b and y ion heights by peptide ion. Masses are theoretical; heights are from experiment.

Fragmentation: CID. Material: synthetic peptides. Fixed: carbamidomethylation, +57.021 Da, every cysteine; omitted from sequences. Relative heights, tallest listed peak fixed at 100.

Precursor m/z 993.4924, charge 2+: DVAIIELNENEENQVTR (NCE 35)
276.167(1%) y2,286.140(6%) b3,375.235(28%) y3,399.224(21%) b4,495.236(1%) y8++,503.294(22%) y4,512.308(20%) b5,617.337(64%) y5
641.350(49%) b6,673.321(2%) y11++,737.842(9%) y12++,746.379(50%) y6,754.435(48%) b7,794.384(18%) y13++,868.477(24%) b8,875.422(34%) y7
886.445(30%) y15++,935.979(21%) y16++,989.465(1%) y8,997.520(7%) b9,1111.563(13%) b10,1118.507(47%) y9,1232.550(100%) y10,1240.606(32%) b11
1345.634(48%) y11,1369.648(28%) b12,1474.677(52%) y12,1483.691(14%) b13,1587.761(24%) y13,1611.750(28%) b14,1700.845(1%) y14,1710.818(31%) b15
1771.882(1%) y15,1811.866(19%) b16,1870.950(1%) y16

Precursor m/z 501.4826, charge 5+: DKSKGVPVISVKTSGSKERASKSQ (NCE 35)
147.076(2%) y1,166.084(1%) b3++,172.764(1%) b5+++,225.121(1%) y4++,226.129(6%) y6+++,230.132(1%) b4++,234.108(2%) y2,238.138(1%) b7+++
244.129(5%) b2,269.144(1%) y7+++,271.161(1%) b8+++,308.177(9%) b6++,331.161(2%) b3,338.690(1%) y6++,340.853(1%) y9+++,356.703(5%) b7++
359.860(1%) y10+++,362.203(1%) y3,388.870(2%) y11+++,406.237(14%) b8++,413.587(2%) b12+++,422.553(17%) y12+++,447.270(2%) b13+++,449.235(6%) y4
459.256(9%) b4,462.779(14%) b9++,465.251(13%) y13+++,476.280(3%) b14+++,495.287(11%) b15+++,498.274(1%) y14+++,510.775(2%) y9++,516.278(2%) b5
520.273(2%) y5,524.298(1%) b16+++,527.285(37%) y15+++,539.286(9%) y10++,555.830(3%) b11++,564.979(42%) y16+++,566.996(2%) b17+++,582.802(16%) y11++
598.002(36%) y17+++,615.346(31%) b6,619.877(13%) b12++,630.353(100%) y18+++,633.326(27%) y12++,663.376(1%) y19+++,670.401(3%) b13++,676.374(1%) y6
682.383(7%) y20+++,685.723(1%) b20+++,697.373(7%) y13++,712.399(1%) b7,713.917(1%) b14++,714.734(2%) b21+++,742.428(1%) b15++,746.908(2%) y14++
754.092(1%) y22+++,757.432(1%) b22+++,785.944(1%) b16++,786.443(1%) b23+++,790.424(4%) y15++,796.790(1%) y23+++,805.416(1%) y7,811.467(4%) b8
846.966(4%) y16++,896.500(1%) y17++,914.512(1%) b18++,924.551(1%) b9,994.560(1%) y19++,1011.583(1%) b10,1110.652(2%) b11,1164.597(1%) y11

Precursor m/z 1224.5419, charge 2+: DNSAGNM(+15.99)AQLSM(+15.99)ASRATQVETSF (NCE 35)
354.166(1%) y3,388.146(1%) b4,445.168(1%) b5,483.209(11%) y4,559.211(5%) b6,582.277(18%) y5,672.317(4%) y12++,706.246(5%) b7
710.336(11%) y6,715.833(2%) y13++,772.375(7%) y14++,777.283(6%) b8,783.835(1%) b15++,811.383(14%) y7,819.354(6%) b16++,836.404(1%) y15++
869.878(9%) b17++,882.420(8%) y8,905.342(13%) b9,933.907(18%) b18++,945.440(4%) y17++,983.441(100%) b19++,1002.462(16%) y18++,1018.426(26%) b10
1030.972(35%) y19++,1038.521(40%) y9,1047.963(73%) b20++,1066.491(24%) y20++,1098.486(56%) b21++,1105.458(7%) b11,1110.007(15%) y21++,1125.553(55%) y10
1142.002(76%) b22++,1167.028(41%) y22++,1196.591(22%) y11,1252.493(5%) b12,1323.530(6%) b13,1343.626(17%) y12,1410.562(6%) b14,1430.658(51%) y13
1543.742(27%) y14,1566.664(20%) b15,1637.701(27%) b16,1671.801(11%) y15,1738.748(29%) b17,1742.838(10%) y16,1866.807(40%) b18,1889.873(4%) y17
1965.875(27%) b19

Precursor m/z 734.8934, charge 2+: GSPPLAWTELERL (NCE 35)
242.114(1%) b3,288.203(1%) y2,339.166(1%) b4,417.246(1%) y3,452.250(1%) b5,509.272(1%) y8++,523.287(3%) b6,530.330(1%) y4
614.340(1%) y10++,659.372(1%) y5,662.867(100%) y11++,669.346(8%) b12++,706.383(1%) y12++,709.367(3%) b7,760.420(4%) y6,810.414(1%) b8
939.457(1%) b9,946.499(6%) y7,1017.536(3%) y8,1052.541(1%) b10,1130.620(1%) y9,1181.584(1%) b11,1227.673(3%) y10,1324.726(1%) y11
1337.685(1%) b12

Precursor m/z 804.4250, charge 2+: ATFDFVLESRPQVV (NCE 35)
320.160(1%) b3,345.213(1%) y3,435.187(2%) b4,442.266(49%) y4,464.267(1%) y8++,582.256(3%) b5,587.335(1%) y10++,598.367(28%) y5
632.322(1%) b11++,644.848(1%) y11++,681.324(9%) b6,685.399(26%) y6,696.351(7%) b12++,718.383(2%) y12++,745.886(53%) b13++,794.408(4%) b7
814.442(20%) y7,923.451(9%) b8,927.526(26%) y8,1010.483(10%) b9,1026.594(8%) y9,1166.584(100%) b10,1173.663(2%) y10,1263.637(1%) b11
1288.690(1%) y11,1391.695(3%) b12,1435.758(1%) y12,1490.764(1%) b13

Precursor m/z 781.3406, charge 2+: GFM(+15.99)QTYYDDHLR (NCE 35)
288.203(11%) y2,352.133(3%) b3,425.262(15%) y3,480.191(9%) b4,491.225(17%) y7++,540.289(38%) y4,581.239(22%) b5,605.778(2%) y9++
655.316(51%) y5,679.296(83%) y10++,694.285(10%) b11++,744.302(20%) b6,752.830(17%) y11++,818.379(100%) y6,907.365(8%) b7,981.442(66%) y7
1022.392(4%) b8,1082.490(41%) y8,1137.419(3%) b9,1210.549(20%) y9,1274.478(8%) b10,1357.584(3%) y10,1387.562(19%) b11

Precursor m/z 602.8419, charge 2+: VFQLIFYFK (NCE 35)
247.144(28%) b2,294.181(21%) y2,359.202(6%) y5++,375.203(36%) b3,415.744(1%) y6++,457.245(35%) y3,479.773(25%) y7++,488.287(33%) b4
553.308(18%) y8++,717.397(51%) y5,748.439(23%) b6,830.481(66%) y6,911.503(13%) b7,958.540(100%) y7,1058.571(13%) b8,1105.608(3%) y8

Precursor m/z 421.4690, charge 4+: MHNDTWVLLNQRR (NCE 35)
166.114(1%) y2++,175.119(1%) y1,192.078(1%) b3++,229.473(2%) y5+++,230.143(1%) y3++,249.592(1%) b4++,267.168(3%) y6+++,269.107(1%) b2
287.164(2%) y4++,300.116(26%) b5++,300.191(26%) y7+++,331.220(1%) y2,343.706(17%) y5++,362.217(21%) y8+++,383.150(2%) b3,393.155(49%) b6++
395.900(2%) y9+++,400.248(57%) y6++,434.242(4%) y10+++,442.690(15%) b7++,449.783(100%) y7++,459.279(1%) y3,472.257(1%) y11+++,498.177(1%) b4
499.232(6%) b8++,503.586(5%) b12+++,542.822(35%) y8++,573.322(1%) y4,593.346(2%) y9++,599.224(8%) b5,686.406(1%) y5,785.304(6%) b6
884.372(1%) b7,898.558(1%) y7

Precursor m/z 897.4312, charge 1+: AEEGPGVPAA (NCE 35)
258.145(1%) y3,330.130(1%) b3,357.213(1%) y4,387.151(1%) b4,414.235(1%) y5,484.204(1%) b5,511.287(5%) y6,541.225(3%) b6
568.309(4%) y7,640.294(100%) b7,697.352(2%) y8,737.346(3%) b8,808.384(13%) b9,826.394(1%) y9

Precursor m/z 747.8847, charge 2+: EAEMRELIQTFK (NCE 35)
294.181(27%) y2,330.130(3%) b3,375.231(1%) y6++,395.229(37%) y3,430.203(2%) b7++,461.170(5%) b4,523.287(34%) y4,550.774(3%) b9++
583.324(100%) y9++,601.298(23%) b10++,617.271(19%) b5,636.372(24%) y5,647.845(13%) y10++,674.832(12%) b11++,683.363(42%) y11++,859.398(32%) b7
878.498(9%) y7,972.482(89%) b8,1034.599(8%) y8,1100.541(63%) b9,1165.640(7%) y9,1201.588(53%) b10,1294.682(2%) y10,1348.657(42%) b11
1365.719(2%) y11